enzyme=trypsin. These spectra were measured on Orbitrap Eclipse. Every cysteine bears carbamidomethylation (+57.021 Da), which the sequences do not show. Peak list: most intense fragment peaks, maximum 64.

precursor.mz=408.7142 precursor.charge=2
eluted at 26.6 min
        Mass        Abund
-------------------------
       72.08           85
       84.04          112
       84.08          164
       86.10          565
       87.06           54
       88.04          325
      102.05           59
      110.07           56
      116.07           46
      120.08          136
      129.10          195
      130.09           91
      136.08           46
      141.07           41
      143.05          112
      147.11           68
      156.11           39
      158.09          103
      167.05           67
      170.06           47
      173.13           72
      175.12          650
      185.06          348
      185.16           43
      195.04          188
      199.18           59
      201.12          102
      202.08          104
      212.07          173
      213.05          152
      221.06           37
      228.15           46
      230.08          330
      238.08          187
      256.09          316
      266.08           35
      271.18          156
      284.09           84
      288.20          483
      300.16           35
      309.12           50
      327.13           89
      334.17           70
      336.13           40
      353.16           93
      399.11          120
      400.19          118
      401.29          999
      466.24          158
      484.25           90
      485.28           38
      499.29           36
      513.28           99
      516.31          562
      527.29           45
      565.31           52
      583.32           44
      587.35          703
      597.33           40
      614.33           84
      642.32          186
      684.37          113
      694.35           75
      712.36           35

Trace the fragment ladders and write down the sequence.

Neutral mass 815.414 Da (precursor m/z 408.7142, 2+).

y series (read from the C-terminus; start 19.018, water plus a proton):
y1 175.12: +156.10 = R
y2 288.20: +113.08 = L/I
y3 401.29: +113.09 = L/I
y4 516.31: +115.02 = D
y5 587.35: +71.04 = A
Spacing between the final y ion and MH+: 229.07 = a gap (could be D + N, in either order)

So far the sequence reads <229.07>ADLLR, with masses in place of the unread parts. Each L may be isoleucine.

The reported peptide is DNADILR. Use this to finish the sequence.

229.07: DN, 229.070 by calculation
The whole peptide comes to 815.414 Da, against 815.414 measured.

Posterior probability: 0.99
Identified fragments:
| m/z | ion |
|---|---|
| 175.12 | y1 |
| 288.20 | y2 |
| 401.29 | y3 |
| 516.31 | y4 |
| 587.35 | y5 |
| 230.08 | b2 |
| 158.09 | y1-NH3 |
| 271.18 | y2-NH3 |
| 499.29 | y4-NH3 |
| 684.37 | y6-NH3 |
| 212.07 | b2-H2O |
| 213.05 | b2-NH3 |
| 284.09 | b3-NH3 |
| 399.11 | b4-NH3 |
| 88.04 | a1 |
| 202.08 | a2 |
| 300.16 | ADI internal |
| 86.10 | immonium L/I |
| 87.06 | immonium N |